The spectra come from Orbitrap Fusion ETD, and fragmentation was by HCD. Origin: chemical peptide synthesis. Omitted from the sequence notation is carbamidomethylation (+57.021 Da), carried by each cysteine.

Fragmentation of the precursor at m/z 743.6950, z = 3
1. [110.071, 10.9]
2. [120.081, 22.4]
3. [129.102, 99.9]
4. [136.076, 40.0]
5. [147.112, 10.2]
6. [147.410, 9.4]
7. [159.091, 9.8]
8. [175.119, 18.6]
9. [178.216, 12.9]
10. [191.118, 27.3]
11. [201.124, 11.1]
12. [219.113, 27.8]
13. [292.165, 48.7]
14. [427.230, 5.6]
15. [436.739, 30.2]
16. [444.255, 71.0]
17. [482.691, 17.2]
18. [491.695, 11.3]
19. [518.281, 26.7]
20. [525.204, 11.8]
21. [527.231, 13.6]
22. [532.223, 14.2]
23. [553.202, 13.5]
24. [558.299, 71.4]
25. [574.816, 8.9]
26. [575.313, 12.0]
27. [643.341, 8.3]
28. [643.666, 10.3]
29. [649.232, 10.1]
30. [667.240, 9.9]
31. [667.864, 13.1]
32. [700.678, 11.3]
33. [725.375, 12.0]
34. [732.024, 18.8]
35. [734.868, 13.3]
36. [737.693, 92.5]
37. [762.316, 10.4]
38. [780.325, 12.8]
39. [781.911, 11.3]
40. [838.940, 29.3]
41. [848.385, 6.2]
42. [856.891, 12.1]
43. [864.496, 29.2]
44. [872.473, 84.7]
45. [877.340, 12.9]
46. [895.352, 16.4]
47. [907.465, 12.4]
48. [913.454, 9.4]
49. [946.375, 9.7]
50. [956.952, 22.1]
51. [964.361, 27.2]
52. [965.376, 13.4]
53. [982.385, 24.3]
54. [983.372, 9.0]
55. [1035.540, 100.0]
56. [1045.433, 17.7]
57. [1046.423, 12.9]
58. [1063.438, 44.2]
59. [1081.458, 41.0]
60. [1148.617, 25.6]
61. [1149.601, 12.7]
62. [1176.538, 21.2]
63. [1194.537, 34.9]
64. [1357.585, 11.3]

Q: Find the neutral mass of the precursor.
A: 2228.063 Da, which is the difference m/z − 1.00728 multiplied by 3.

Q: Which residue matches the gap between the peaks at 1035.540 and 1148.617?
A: The gap amounts to 113.077; the matching residue is leucine or isoleucine (L/I) at residue mass 113.084.

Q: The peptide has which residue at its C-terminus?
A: Arginine (R)

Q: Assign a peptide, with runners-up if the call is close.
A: EGDNHNIDSVIYKWNPATR
How sure: 0.99

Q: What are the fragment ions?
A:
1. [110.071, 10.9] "imm H"
2. [120.081, 22.4] "n/a"
3. [129.102, 99.9] "n/a"
4. [136.076, 40.0] "imm Y"
5. [147.112, 10.2] "n/a"
6. [147.410, 9.4] "n/a"
7. [159.091, 9.8] "imm W"
8. [175.119, 18.6] "y1"
9. [178.216, 12.9] "n/a"
10. [191.118, 27.3] "n/a"
11. [201.124, 11.1] "n/a"
12. [219.113, 27.8] "n/a"
13. [292.165, 48.7] "int(YK)"
14. [427.230, 5.6] "y4-NH3"
15. [436.739, 30.2] "y7++"
16. [444.255, 71.0] "y4"
17. [482.691, 17.2] "b9-H2O++"
18. [491.695, 11.3] "b9++"
19. [518.281, 26.7] "n/a"
20. [525.204, 11.8] "a5"
21. [527.231, 13.6] "n/a"
22. [532.223, 14.2] "b10-H2O++"
23. [553.202, 13.5] "b5"
24. [558.299, 71.4] "y5"
25. [574.816, 8.9] "y9++"
26. [575.313, 12.0] "y9++ isotope"
27. [643.341, 8.3] "n/a"
28. [643.666, 10.3] "n/a"
29. [649.232, 10.1] "b6-H2O"
30. [667.240, 9.9] "b6"
31. [667.864, 13.1] "y11++"
32. [700.678, 11.3] "y18+++"
33. [725.375, 12.0] "y12++"
34. [732.024, 18.8] "n/a"
35. [734.868, 13.3] "n/a"
36. [737.693, 92.5] "precursor-H2O+++"
37. [762.316, 10.4] "b7-H2O"
38. [780.325, 12.8] "b7"
39. [781.911, 11.3] "y13++"
40. [838.940, 29.3] "y14++"
41. [848.385, 6.2] "n/a"
42. [856.891, 12.1] "n/a"
43. [864.496, 29.2] "n/a"
44. [872.473, 84.7] "y7"
45. [877.340, 12.9] "b8-H2O"
46. [895.352, 16.4] "b8"
47. [907.465, 12.4] "y15++"
48. [913.454, 9.4] "n/a"
49. [946.375, 9.7] "n/a"
50. [956.952, 22.1] "n/a"
51. [964.361, 27.2] "n/a"
52. [965.376, 13.4] "n/a"
53. [982.385, 24.3] "b9"
54. [983.372, 9.0] "b9 isotope"
55. [1035.540, 100.0] "y8"
56. [1045.433, 17.7] "n/a"
57. [1046.423, 12.9] "n/a"
58. [1063.438, 44.2] "b10-H2O"
59. [1081.458, 41.0] "b10"
60. [1148.617, 25.6] "y9"
61. [1149.601, 12.7] "n/a"
62. [1176.538, 21.2] "n/a"
63. [1194.537, 34.9] "b11"
64. [1357.585, 11.3] "n/a"